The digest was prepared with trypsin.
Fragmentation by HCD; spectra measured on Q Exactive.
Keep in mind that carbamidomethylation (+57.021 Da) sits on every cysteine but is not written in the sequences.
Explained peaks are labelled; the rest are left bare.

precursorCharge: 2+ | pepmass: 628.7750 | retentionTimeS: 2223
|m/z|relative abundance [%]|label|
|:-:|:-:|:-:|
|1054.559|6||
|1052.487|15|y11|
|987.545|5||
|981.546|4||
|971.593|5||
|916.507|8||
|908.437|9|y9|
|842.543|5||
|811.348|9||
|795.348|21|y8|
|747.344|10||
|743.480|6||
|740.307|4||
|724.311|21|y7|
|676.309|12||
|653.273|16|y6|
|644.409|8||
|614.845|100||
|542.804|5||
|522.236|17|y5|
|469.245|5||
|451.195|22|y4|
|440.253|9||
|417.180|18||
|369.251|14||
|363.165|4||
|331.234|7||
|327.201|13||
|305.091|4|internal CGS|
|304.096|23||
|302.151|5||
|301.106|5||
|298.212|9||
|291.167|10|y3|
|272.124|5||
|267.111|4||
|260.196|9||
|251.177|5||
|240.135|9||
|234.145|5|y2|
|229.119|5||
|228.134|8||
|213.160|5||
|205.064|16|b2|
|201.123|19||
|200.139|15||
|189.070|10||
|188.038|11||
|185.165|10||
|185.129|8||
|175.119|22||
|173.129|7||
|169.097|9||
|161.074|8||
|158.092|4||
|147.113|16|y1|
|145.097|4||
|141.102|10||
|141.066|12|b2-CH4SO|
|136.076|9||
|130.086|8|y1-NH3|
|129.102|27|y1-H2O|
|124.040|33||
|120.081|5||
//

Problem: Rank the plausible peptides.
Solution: GM[Oxidation]GSLAAMACGSK [99%]

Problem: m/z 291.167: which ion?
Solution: mz=291.167; ion=y3; description=the last 3 residues (GSK), charge 1+

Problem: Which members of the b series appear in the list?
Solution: b2.